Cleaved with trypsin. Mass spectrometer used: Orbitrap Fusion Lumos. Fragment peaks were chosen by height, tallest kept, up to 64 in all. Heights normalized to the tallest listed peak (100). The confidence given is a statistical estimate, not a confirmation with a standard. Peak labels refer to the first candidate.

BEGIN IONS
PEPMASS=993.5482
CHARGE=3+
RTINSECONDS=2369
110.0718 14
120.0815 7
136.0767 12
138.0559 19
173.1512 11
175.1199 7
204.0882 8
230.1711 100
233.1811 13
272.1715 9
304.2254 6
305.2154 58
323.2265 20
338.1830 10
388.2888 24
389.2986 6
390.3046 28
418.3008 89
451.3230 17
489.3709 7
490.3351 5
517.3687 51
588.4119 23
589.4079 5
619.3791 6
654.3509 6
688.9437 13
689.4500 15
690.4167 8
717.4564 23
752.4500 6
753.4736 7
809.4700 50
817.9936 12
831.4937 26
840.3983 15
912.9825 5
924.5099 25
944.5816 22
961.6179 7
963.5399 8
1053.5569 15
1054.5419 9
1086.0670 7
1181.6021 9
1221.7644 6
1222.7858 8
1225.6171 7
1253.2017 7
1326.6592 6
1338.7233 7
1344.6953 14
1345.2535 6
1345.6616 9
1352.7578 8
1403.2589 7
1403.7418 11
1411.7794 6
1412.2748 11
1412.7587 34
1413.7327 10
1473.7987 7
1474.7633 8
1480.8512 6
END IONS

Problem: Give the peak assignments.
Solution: 752.45 y4+, 809.47 y5+ +G, 924.51 y6+ +D, 1053.56 y7+ +E, 1181.60 y8+ +Q, 418.30 b1+ +[TMTpro]-L, 517.37 b2+ +V, 588.41 b3+ +A, 717.46 b4+ +E, 831.49 b5+ +N, 944.58 b6+ +L, 688.94 b7++ +K[TMTpro], 753.47 b8++ +E, 817.99 b9++ +E, 963.54 b11++ +YQ, 1326.66 y9-H2O+, 390.30 a1+, 489.37 a2+, 490.34 int. GK[TMTpro], 619.38 int. GK[TMTpro]E, 690.42 int. GK[TMTpro]EA, 136.08 imm(Y), 305.22 cleaved tag, 689.45 b7++ isotope

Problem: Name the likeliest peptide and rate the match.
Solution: [TMTpro]-LVAENLK[TMTpro]EEYQEDGK[TMTpro]EAT
Match confidence: 99%

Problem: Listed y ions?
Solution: y4, y5, y6, y7 and y8.

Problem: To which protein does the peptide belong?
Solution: Anoctamin-10 (Ano10, Q8BH79), residues 642 to 659.